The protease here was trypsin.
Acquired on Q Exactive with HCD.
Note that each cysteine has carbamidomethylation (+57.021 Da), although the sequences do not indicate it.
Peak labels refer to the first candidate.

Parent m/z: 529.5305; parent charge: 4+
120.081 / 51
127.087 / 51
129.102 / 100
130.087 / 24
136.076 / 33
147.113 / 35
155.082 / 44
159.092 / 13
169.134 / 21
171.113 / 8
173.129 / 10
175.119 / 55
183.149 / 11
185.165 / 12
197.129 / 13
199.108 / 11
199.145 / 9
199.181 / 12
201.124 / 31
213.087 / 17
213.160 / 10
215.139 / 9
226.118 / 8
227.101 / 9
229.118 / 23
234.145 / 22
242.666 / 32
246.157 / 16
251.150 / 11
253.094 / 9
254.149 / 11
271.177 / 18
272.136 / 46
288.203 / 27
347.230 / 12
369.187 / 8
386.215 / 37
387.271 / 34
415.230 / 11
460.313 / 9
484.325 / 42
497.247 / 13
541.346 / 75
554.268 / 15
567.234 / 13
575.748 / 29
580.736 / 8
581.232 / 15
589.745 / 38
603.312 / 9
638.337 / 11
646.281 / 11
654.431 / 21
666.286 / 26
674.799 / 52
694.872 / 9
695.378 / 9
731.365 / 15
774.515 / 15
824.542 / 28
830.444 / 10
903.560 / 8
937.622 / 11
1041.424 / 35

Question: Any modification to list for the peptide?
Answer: No, there is none to report.

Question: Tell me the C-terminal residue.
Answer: R = arginine.

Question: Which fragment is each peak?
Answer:
y1 +R: 175.12
y2 +I: 288.20
y3 +V: 387.27
y4 +P: 484.33
y4++: 242.67
y5 +G: 541.35
y5++: 271.18
y6 +L: 654.43
y8 +GI: 824.54
y9 +L: 937.62
b2 +RD: 272.14
b3 +P: 369.19
b4 +Q: 497.25
b5 +G: 554.27
b9: 1041.42
b10++ +H: 589.75
b11++ +L: 646.28
b12++ +G: 674.80
b6-NH3: 666.29
b10-H2O++: 580.74
b10-NH3++: 581.23
int. GP-CO: 127.09
int. GP: 155.08
int. PV-CO: 169.13
int. LG: 171.11
int. VI-CO: 185.17
int. PV: 197.13
int. DP: 213.09
int. VI: 213.16
int. PQ: 226.12
int. HL: 251.15
int. DH: 253.09
int. GPV: 254.15

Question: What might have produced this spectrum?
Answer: RDPQGENEDHLGILGPVIR
Confidence: 0.99

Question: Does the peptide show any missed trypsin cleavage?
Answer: Cleavage did not occur after R1; the total is 1.

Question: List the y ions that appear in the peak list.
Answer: y1, y2, y3, y4, y5, y6, y8 and y9.

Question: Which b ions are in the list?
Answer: b2, b3, b4, b5, b9, b10, b11 and b12.

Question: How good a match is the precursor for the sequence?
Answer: Expected m/z 529.5290; deviation +2.8 ppm.